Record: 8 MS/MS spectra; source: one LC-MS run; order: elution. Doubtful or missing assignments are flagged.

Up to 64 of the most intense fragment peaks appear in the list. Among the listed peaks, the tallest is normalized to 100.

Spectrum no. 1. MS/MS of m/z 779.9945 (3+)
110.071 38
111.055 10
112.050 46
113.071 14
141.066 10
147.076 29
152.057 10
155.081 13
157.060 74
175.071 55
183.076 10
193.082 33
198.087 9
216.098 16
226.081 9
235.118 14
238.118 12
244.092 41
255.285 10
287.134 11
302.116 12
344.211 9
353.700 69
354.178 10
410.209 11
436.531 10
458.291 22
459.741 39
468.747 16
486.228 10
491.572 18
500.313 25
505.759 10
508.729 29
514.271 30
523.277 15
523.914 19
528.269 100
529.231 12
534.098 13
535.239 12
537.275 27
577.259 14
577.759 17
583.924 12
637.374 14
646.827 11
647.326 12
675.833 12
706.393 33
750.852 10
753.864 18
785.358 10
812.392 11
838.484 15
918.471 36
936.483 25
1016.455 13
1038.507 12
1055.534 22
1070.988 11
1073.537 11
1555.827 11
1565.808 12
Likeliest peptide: (tmt)-NRHS(ph)PDHPGM(ox)GSSQASSSSS
Probability correct: 70%
Ions assigned: 110.071 (imm. H); 155.081 (int. PG); 175.071 (y_2-H2O); 193.082 (y_2); 198.087 (int. SQ-H2O); 216.098 (int. SQ); 235.118 (int. HP); 287.134 (int. SQA); 302.116 (int. PGM(ox)); 344.211 (b_1); 353.700 (b_4-H3PO4^2); 459.741 (b_6-H3PO4^2); 500.313 (b_2); 508.729 (b_6^2); 528.269 (b_7-H3PO4^2); 577.259 (b_7^2); 577.759 (b_7^2 isotope); 637.374 (b_3); 706.393 (b_4-H3PO4); 750.852 (b_12-H3PO4^2); 918.471 (b_6-H3PO4); 1016.455 (b_6); 1055.534 (b_7-H3PO4)

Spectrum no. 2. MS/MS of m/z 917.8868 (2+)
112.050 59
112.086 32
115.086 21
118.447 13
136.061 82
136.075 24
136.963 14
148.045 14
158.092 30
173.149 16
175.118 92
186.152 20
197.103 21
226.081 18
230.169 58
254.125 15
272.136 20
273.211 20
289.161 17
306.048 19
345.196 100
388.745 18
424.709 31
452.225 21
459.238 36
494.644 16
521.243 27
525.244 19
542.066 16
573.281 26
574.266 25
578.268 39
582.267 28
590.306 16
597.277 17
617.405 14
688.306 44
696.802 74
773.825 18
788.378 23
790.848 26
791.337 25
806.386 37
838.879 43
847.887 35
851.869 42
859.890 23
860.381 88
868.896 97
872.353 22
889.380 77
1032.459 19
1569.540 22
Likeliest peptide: (tmt)-DNNN(deam)S(ph)NNRGSYNR
Probability correct: 55%
Not ruled out: (tmt)-DNN(deam)NS(ph)NNRGSYNR (20%)
Ions assigned, assuming the first: 112.086 (imm. R-NH3); 136.075 (imm. Y); 158.092 (y_1-NH3); 175.118 (y_1); 230.169 (cleaved tag); 272.136 (y_2-NH3); 289.161 (y_2); 345.196 (b_1); 424.709 (y_7-H2O^2); 452.225 (y_3); 459.238 (b_2); 521.243 (y_4-H2O); 525.244 (y_9-H3PO4^2); 573.281 (b_3); 578.268 (y_5-H2O); 688.306 (b_4); 696.802 (y_12-H3PO4^2); 868.896 (p-H3PO4^2)

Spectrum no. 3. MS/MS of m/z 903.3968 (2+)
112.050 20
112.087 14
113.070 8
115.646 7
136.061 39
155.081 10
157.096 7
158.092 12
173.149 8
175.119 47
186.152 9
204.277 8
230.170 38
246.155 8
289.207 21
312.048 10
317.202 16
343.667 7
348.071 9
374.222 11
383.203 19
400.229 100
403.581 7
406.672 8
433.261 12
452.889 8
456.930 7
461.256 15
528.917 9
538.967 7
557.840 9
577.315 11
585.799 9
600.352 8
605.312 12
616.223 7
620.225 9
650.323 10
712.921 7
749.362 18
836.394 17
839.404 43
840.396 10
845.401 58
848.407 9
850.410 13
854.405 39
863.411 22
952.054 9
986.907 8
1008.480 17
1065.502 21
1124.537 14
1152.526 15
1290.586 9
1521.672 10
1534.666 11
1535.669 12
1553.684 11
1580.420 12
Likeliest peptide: (tmt)-SGSGSGSTSAGSSS(ph)PGAR
Probability correct: 90%
Not ruled out: (tmt)-SGSGSGSTSAGSS(ph)SPGAR (5%)
The site of the modification is ambiguous.
Ions assigned, assuming the first: 112.087 (imm. R-NH3); 155.081 (int. PG); 158.092 (y_1-NH3); 175.119 (y_1); 230.170 (cleaved tag); 246.155 (y_2); 289.207 (a_1); 317.202 (b_1); 374.222 (b_2); 383.203 (y_4-NH3); 400.229 (y_4); 433.261 (a_3); 461.256 (b_3); 577.315 (a_5); 605.312 (b_5); 749.362 (b_7); 850.410 (b_8); 854.405 (p-H3PO4^2); 1008.480 (b_10); 1065.502 (b_11); 1124.537 (a_12); 1152.526 (b_12)

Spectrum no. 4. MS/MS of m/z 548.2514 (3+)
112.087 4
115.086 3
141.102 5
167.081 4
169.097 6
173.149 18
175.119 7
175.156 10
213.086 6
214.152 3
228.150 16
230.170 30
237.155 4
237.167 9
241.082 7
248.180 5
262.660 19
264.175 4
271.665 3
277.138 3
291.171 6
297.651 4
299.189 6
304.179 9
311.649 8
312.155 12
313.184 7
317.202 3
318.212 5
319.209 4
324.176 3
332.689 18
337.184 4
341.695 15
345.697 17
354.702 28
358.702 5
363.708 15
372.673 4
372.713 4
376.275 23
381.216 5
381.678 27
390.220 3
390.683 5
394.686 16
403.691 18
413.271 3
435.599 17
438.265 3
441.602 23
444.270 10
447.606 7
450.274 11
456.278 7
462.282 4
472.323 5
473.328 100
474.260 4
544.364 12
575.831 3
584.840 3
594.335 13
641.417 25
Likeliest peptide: (tmt)-SRS(ph)T(ph)T(ph)PAPK(tmt)
Probability correct: 40%
Not ruled out: (tmt)-S(ph)RS(ph)TT(ph)PAPK(tmt) (40%); (tmt)-S(ph)RS(ph)T(ph)TPAPK(tmt) (10%); (tmt)-S(ph)RST(ph)T(ph)PAPK(tmt) (10%)
The site of the modification is ambiguous.
Ions assigned, assuming the first: 112.087 (imm. R-NH3); 228.150 (b_2-H2O^2); 230.170 (cleaved tag); 237.155 (b_2^2); 237.167 (y_2^2); 264.175 (y_3-NH3^2); 271.665 (b_3-H3PO4^2); 311.649 (b_3-H2O^2); 317.202 (b_1); 376.275 (y_1); 456.278 (b_2-NH3); 473.328 (y_2); 544.364 (y_3); 641.417 (y_4)

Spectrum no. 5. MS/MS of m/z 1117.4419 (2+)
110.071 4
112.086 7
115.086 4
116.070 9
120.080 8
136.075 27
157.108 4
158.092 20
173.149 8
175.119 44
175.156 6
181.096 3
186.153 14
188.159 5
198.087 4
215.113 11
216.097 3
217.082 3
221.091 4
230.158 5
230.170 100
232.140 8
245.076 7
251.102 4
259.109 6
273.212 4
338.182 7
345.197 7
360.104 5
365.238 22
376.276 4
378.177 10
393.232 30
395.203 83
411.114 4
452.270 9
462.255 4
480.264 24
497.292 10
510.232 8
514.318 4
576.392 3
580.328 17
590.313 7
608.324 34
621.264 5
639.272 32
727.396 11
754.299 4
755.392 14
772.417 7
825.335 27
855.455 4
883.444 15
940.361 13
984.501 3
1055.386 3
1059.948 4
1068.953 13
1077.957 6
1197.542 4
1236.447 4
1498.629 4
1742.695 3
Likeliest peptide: (tmt)-YSQFQES(ph)DDADEDYGR
Probability correct: 99%
Ions assigned: 112.086 (imm. R-NH3); 120.080 (imm. F); 136.075 (imm. Y); 157.108 (y_1-H2O); 158.092 (y_1-NH3); 175.119 (y_1); 198.087 (int. SQ-H2O); 215.113 (y_2-NH3); 216.097 (int. SQ); 217.082 (int. DE-CO); 221.091 (int. YG); 230.170 (cleaved tag); 232.140 (y_2); 245.076 (int. DE); 360.104 (int. DED); 365.238 (a_1); 378.177 (y_3-NH3); 393.232 (b_1); 395.203 (y_3); 452.270 (a_2); 462.255 (b_2-H2O); 480.264 (b_2); 510.232 (y_4); 580.328 (a_3); 590.313 (b_3-H2O); 608.324 (b_3); 621.264 (y_5-H2O); 639.272 (y_5); 727.396 (a_4); 754.299 (y_6); 755.392 (b_4); 825.335 (y_7); 855.455 (a_5); 883.444 (b_5); 940.361 (y_8); 1055.386 (y_9)

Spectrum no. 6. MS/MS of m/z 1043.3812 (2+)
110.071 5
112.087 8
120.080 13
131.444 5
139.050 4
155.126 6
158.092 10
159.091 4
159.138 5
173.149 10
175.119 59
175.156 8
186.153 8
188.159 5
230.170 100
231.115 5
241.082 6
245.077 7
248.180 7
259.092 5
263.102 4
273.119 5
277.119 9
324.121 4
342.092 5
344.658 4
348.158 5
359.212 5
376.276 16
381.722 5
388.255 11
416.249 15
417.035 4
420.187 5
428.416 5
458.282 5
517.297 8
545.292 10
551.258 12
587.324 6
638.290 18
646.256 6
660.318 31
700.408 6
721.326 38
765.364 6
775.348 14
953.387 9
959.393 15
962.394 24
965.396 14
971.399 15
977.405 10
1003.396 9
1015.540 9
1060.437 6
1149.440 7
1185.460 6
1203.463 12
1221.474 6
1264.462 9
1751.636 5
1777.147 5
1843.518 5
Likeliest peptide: (tmt)-WEDDS(ph)DEDM(ox)SNFDR
Probability correct: 50%
Not ruled out: (tmt)-WEDDSDEDM(ox)S(ph)NFDR (45%)
The site of the modification is ambiguous.
Ions assigned, assuming the first: 112.087 (imm. R-NH3); 120.080 (imm. F); 158.092 (y_1-NH3); 159.091 (imm. W); 175.119 (y_1); 230.170 (cleaved tag); 273.119 (y_2-NH3); 388.255 (a_1); 416.249 (b_1); 420.187 (y_3-NH3); 517.297 (a_2); 545.292 (b_2); 551.258 (y_4); 638.290 (y_5); 660.318 (b_3); 721.326 (y_6-CH4SO); 775.348 (b_4); 959.393 (b_6-H3PO4); 965.396 (y_8-CH4SO); 1203.463 (b_8-H3PO4)

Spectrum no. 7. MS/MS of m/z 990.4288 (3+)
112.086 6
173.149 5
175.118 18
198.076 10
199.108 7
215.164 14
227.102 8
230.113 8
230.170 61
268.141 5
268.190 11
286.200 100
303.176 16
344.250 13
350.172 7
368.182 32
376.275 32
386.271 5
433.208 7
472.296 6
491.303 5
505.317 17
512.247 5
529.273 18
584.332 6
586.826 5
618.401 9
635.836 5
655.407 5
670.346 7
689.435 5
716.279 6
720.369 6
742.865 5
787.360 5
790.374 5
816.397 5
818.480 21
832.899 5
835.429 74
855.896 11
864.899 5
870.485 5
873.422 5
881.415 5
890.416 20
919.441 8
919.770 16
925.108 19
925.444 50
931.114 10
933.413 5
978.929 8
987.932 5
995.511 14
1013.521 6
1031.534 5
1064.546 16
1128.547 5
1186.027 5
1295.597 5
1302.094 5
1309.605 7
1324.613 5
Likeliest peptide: (tmt)-LESTARPSES(ph)S(ph)EEFLEEEPEQR picked at isotope +1
Probability correct: 20%
Not ruled out: (tmt)-LESTARPS(ph)ES(ph)SEEFLEEEPEQR picked at isotope +1 (15%); (tmt)-LESTARPS(ph)ESS(ph)EEFLEEEPEQR picked at isotope +1 (15%)
The site of the modification is ambiguous.
Ions assigned, assuming the first: 112.086 (imm. R-NH3); 175.118 (y_1); 230.170 (cleaved tag); 303.176 (y_2); 472.296 (b_2); 512.247 (y_4-NH3); 529.273 (y_4); 787.360 (y_6); 870.485 (b_6-NH3)

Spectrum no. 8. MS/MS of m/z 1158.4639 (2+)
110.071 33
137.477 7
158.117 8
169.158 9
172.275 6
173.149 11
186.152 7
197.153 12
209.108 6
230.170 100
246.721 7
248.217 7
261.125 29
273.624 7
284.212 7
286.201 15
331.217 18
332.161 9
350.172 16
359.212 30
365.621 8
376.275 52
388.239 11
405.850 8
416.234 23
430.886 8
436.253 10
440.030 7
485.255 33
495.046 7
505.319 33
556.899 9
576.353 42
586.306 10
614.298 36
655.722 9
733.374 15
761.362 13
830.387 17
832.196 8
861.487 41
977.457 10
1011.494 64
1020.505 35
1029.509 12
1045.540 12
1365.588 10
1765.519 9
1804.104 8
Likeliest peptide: (tmt)-EGS(ph)EFS(ph)FS(ph)DGEVAEK(tmt)
Probability correct: 98%
Ions assigned: 230.170 (cleaved tag); 331.217 (a_1); 359.212 (b_1); 376.275 (y_1); 388.239 (a_2); 416.234 (b_2); 485.255 (b_3-H3PO4); 505.319 (y_2); 576.353 (y_3); 614.298 (b_4-H3PO4); 761.362 (b_5-H3PO4); 861.487 (y_6); 1045.540 (y_8-H3PO4)

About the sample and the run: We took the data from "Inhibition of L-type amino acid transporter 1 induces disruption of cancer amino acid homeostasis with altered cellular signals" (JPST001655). Taxon: Homo sapiens. Experimental condition: material: biliary tract cancer cells; strain: KKU-100; time: 15 min; extract: Fe(III)-IMAC phosphopeptide enrichment. The sample was digested using trypsin. The data come from Q Exactive.